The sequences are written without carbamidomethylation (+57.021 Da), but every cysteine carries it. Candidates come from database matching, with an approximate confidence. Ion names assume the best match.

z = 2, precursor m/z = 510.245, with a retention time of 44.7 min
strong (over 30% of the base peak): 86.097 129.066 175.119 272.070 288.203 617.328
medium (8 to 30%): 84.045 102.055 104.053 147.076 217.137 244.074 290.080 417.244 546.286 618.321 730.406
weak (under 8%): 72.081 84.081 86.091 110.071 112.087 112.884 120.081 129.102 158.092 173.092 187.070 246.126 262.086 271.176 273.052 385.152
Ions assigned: 175.119 = y1; 288.203 = y2; 417.244 = y3; 546.286 = y4; 617.328 = y5; 730.406 = y6; 290.080 = b2; 158.092 = y1-17; 271.176 = y2-17; 272.070 = b2-18; 385.152 = b3-18; 102.055 = a1; 262.086 = a2; 84.045 = immonium E-18; 86.097 = immonium L/I; 112.087 = immonium R-17
Proposed sequence: ECLAEELR
Match confidence: confident, 99%
Other contenders: n/a
Modifications: only the fixed ones; Bonds covered: 6 of 7; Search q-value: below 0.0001

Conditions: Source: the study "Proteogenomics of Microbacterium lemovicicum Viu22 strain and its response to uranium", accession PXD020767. Taxon: Microbacterium sp. LEw-1055. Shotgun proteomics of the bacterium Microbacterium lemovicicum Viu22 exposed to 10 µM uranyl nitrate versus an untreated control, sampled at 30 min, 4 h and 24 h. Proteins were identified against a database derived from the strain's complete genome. Enzyme: trypsin. These spectra were measured on Q Exactive HF.